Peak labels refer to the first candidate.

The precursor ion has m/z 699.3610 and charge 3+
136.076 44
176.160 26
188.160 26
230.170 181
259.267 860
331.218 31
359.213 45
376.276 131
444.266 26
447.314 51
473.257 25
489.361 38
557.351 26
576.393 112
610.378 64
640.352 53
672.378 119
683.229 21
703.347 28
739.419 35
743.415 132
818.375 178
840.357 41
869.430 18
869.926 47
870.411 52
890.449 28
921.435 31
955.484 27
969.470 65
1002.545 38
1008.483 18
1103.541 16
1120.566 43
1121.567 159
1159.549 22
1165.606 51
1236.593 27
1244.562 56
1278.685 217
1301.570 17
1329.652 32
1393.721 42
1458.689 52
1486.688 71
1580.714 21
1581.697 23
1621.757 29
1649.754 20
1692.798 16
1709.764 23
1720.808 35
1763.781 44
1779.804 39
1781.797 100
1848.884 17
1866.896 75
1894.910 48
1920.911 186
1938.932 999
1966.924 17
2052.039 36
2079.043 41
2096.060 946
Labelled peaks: none
Best match: unassigned
Observed mass: 2095.061 Da

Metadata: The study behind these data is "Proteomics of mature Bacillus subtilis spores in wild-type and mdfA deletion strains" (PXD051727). Sample organism: Bacillus subtilis PY79. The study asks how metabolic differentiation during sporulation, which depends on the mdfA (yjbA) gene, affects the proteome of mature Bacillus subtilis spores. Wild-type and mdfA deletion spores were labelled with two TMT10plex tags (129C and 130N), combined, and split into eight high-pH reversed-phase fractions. Experimental condition: strain: PY79; material: mature spores; extract: high pH reversed-phase peptide fraction; fraction: 2. The protease used was trypsin. What were the spectra measured on? Orbitrap Fusion.